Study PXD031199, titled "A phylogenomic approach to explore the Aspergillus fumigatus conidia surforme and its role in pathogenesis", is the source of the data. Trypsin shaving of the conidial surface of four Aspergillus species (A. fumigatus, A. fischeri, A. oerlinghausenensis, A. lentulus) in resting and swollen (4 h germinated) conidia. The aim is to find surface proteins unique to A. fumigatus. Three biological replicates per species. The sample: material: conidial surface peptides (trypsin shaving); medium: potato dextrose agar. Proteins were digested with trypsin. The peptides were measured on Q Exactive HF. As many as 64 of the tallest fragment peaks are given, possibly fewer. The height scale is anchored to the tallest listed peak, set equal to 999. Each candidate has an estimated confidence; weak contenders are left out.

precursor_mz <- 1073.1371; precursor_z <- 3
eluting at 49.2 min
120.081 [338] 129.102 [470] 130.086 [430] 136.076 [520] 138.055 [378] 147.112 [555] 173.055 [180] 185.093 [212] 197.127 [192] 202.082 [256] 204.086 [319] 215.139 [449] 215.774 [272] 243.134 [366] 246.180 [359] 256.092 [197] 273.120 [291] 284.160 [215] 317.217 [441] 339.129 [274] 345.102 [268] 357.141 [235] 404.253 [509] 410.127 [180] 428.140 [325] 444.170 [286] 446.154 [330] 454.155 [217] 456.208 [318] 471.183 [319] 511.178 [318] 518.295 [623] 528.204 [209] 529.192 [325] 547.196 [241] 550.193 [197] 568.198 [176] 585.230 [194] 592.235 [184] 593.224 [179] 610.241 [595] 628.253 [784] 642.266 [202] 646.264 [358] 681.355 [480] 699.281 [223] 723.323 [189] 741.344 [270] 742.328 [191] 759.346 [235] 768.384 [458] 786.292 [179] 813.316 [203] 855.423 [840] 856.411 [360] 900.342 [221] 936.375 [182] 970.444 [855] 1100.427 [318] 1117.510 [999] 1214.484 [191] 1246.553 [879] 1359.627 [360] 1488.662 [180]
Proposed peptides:
- GDGDTTVIGGPSGNDGGNSAEIEFDSSYNSAVK: 99%
Theoretical neutral mass: 3216.3967 Da
Precursor error: -2.2 ppm
Share of listed intensity explained: 67%
Bond coverage: 19 of 32
Neutral mass: 3216.389 Da
Annotation: y_10 = 1117.510; y_11 = 1246.553; b_11 = 970.444; y_8 = 855.423; b_7-H2O = 628.253; y_5 = 518.295; y_1 = 147.112; immonium Y = 136.076; y_4 = 404.253; y_6 = 681.355; y_1-H2O = 129.102; y_7 = 768.384; int. EI-CO = 215.139; y_3 = 317.217; y_1-NH3 = 130.086; int. EI = 243.134; y_12 = 1359.627; y_2 = 246.180; b_7 = 646.264; immonium F = 120.081; b_5 = 446.154; b_5-H2O = 428.140; b_6-H2O = 529.192; int. PSGND = 471.183; int. NSA = 273.120; b_8-H2O = 741.344; b_4 = 345.102; a_3 = 202.082; b_6 = 547.196; b_8 = 759.346; int. PS = 185.093; int. PSGNDG = 528.204; y_13 = 1488.662; b_2 = 173.055